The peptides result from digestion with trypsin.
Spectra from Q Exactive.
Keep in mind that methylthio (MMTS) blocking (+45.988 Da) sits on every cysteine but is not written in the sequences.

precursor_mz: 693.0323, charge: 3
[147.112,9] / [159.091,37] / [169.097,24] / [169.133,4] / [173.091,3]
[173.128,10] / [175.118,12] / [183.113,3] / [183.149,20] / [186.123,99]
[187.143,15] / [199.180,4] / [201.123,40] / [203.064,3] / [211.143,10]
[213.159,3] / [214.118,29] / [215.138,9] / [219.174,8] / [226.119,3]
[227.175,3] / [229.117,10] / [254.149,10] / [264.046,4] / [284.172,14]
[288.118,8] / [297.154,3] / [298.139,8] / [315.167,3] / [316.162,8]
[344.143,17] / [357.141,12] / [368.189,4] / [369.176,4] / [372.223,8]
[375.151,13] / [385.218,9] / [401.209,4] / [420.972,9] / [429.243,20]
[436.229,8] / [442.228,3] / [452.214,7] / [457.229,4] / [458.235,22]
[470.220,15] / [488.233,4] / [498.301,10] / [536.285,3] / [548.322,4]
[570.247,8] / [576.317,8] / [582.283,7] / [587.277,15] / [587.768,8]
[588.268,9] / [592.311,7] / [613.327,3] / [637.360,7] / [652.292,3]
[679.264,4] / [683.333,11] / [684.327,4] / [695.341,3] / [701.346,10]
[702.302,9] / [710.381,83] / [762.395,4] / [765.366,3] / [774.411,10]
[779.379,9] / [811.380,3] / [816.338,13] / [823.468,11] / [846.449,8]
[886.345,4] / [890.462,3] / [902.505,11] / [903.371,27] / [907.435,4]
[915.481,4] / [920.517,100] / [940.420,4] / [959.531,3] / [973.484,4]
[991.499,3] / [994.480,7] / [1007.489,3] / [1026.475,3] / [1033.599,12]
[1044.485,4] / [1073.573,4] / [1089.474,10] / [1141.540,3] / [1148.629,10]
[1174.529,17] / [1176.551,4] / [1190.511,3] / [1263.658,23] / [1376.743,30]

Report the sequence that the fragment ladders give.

Precursor: m/z 693.0323; charge: 3+; neutral mass: 2076.075 Da.

The y ladder begins at 19.018 (water plus a proton) and is read from the C-terminus:
y1 147.112: +128.094 = K
y2 284.172: +137.060 = H
y3 385.218: +101.046 = T
y4 498.301: +113.083 = L/I
y5 613.327: +115.026 = D
y6 710.381: +97.054 = P
y7 823.468: +113.087 = L/I
y8 920.517: +97.049 = P
y9 1033.599: +113.082 = L/I
y10 1148.629: +115.030 = D
y11 1263.658: +115.029 = D
y12 1376.743: +113.085 = L/I
What is left from the last y ion to MH+: 700.34 = a stretch of undetermined residues

b-ion series, N-terminus onward, starting at 1.007 (a proton):
b2 214.118: +213.111 = maybe G + R, or N + V; order not shown
b3 315.167: +101.049 = T
b 588.268: +273.101 = maybe S + W; order not shown
b 701.346: +113.078 = L/I
b 1044.485: +343.139 = a stretch of undetermined residues

Result: (213.111 Da)T(273.101 Da)LLDDLPLPDLTHK, incomplete where a mass is shown. L = Leu or Ile.

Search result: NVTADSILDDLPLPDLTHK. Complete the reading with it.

213.111 Da is NV, whose residues add up to 213.111.
273.101 Da is ADS, whose residues add up to 273.096.
The peptide's calculated mass is 2076.074 Da.

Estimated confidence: secure
Assignments:
147.112,y1
173.091,TA internal
173.128,VT-CO internal
183.113,VT-H2O internal
183.149,LP-CO internal
186.123,a2
187.143,LT-CO internal
199.180,IL-CO internal
201.123,VT internal
203.064,DS internal
211.143,LP internal
214.118,b2
215.138,LT internal
227.175,IL internal
229.117,LD internal
284.172,y2
288.118,TAD internal
297.154,b3-H2O
298.139,b3-NH3
315.167,b3
344.143,LDD internal
368.189,b4-H2O
369.176,b4-NH3
375.151,TADS internal
385.218,y3
457.229,ILDD internal
498.301,y4
570.247,b6-H2O
588.268,b6
613.327,y5
683.333,b7-H2O
684.327,b7-NH3
701.346,b7
710.381,y6
823.468,y7
846.449,y15 2+
902.505,y8-H2O
920.517,y8
1026.475,b10-H2O
1033.599,y9
1044.485,b10
1148.629,y10
1263.658,y11
1376.743,y12
Likely co-fragmented peptide: FPAFIWQTWSNDEGPER, 3+, precursor 693.99. Ions: y1 175.118, b3 316.162, y4 458.235, b5 576.317, y5 587.277, y6 702.302, b6 762.395, b8 991.499, y10 1190.511